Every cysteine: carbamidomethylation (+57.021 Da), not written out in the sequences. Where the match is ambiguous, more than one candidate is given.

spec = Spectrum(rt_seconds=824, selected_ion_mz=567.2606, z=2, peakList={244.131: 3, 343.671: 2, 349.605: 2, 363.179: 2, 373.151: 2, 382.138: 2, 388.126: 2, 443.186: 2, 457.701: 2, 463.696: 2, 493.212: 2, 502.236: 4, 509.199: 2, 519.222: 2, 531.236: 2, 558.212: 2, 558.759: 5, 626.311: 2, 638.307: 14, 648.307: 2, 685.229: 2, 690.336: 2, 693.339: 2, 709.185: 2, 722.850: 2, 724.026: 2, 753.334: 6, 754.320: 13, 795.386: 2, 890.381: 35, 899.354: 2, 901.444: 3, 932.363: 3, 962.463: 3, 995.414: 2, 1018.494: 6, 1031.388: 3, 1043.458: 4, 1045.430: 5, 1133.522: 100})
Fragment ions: 638.31 [y_5], 753.33 [y_6], 890.38 [y_7], 1018.49 [y_8], 244.13 [b_2], 363.18 [b_3-H2O], 443.19 [b_7-NH3^2+], 1133.52 [prec]
Best match: DKHDYGWGR
Confidence in the match: 99%
Molecular formula: C50H68N16O15; Precursor mass error: +1.4 ppm; Matched intensity: 65%; Cleavages seen: 4 of 8; Protein: WGR domain-containing protein, predicted DNA-binding domain in MolR (SAMN05444388_102266, A0A1M5IV17); Protein positions: 146-154

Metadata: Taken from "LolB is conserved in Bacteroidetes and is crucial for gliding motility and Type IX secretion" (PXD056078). The sample originates from Flavobacterium johnsoniae. Proteolysis was carried out with trypsin. Mass spectrometer used: timsTOF Pro.